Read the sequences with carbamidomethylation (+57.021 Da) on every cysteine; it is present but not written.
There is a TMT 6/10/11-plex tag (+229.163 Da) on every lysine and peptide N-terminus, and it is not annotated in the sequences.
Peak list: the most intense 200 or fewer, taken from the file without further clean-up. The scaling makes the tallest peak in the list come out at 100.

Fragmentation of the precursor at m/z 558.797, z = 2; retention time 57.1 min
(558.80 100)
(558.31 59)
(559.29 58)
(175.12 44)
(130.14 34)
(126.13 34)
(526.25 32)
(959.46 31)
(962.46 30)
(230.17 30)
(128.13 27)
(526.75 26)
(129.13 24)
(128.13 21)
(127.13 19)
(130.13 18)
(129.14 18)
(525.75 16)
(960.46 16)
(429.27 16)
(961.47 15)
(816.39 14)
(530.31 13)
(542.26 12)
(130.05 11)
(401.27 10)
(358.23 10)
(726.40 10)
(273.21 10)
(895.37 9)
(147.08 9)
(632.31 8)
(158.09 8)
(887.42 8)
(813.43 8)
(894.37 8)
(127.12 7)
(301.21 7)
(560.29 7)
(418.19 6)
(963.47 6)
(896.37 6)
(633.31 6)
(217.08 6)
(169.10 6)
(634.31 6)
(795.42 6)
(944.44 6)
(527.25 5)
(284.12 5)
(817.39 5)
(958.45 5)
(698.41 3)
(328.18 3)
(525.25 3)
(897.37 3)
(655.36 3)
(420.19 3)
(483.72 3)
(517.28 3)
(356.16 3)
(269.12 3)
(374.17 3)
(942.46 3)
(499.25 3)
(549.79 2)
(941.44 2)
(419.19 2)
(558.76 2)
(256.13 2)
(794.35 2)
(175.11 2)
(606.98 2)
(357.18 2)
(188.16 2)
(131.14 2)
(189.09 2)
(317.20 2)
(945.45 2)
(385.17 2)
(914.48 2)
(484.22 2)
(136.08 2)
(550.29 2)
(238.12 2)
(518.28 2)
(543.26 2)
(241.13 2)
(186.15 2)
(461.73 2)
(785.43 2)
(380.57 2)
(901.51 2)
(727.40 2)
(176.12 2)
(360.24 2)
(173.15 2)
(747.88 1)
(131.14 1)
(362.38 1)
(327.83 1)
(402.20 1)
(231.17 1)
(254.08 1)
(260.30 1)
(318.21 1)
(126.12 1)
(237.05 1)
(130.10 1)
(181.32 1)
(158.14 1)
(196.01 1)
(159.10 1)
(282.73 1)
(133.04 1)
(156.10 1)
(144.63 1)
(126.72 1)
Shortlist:
1) AGAEPASER - secure
Molecular formula: C43[13C]4H78N13[15N]O17 | Calculated monoisotopic mass: 1115.5774 Da
Ion assignments:
y1+ +R	175.12
y8+	816.39
b1+ +A	301.21
b2+ +G	358.23
b3+ +A	429.27
b5+ +EP	655.36
b6+ +A	726.40
b7+ +S	813.43
b8+ +E	942.46
y1-NH3+	158.09
y3-NH3+	374.17
y5-NH3+	542.26
b7-H2O+	795.42
a1+	273.21
a3+	401.27
a6+	698.41
a7+	785.43
a8+	914.48
precursor-H2O++	549.79
precursor++	558.80
internal-PAS-H2O	238.12
internal-PAS	256.13
internal-EPAS	385.17
intact tag	230.17
tag reporter	126.12
tag reporter	126.13
tag reporter	127.12
tag reporter	127.13
tag reporter	128.13
tag reporter	128.13
tag reporter	129.13
tag reporter	129.14
tag reporter	130.13
tag reporter	130.14
tag reporter	131.14
tag reporter	131.14
y1-NH3+ isotope	159.10
y1+ isotope	176.12
intact tag isotope	231.17
y5-NH3+ isotope	543.26
precursor-H2O++ isotope	550.29
b6+ isotope	727.40
y8+ isotope	817.39

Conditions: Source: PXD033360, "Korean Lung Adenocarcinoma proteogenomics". Species: Homo sapiens. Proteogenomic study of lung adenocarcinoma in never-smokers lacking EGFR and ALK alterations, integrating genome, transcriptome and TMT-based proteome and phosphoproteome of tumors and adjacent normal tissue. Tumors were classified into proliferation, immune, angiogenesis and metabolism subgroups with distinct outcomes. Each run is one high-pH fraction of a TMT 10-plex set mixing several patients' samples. Sample conditions: material: lung tissue; clinical group: never-smoker lung adenocarcinoma without EGFR or ALK alteration; extract: tryptic peptides, high-pH reversed-phase fraction, global proteome; fraction: 6. The peptides come from proteins digested with trypsin. Mass spectrometer Q Exactive, fragmentation HCD.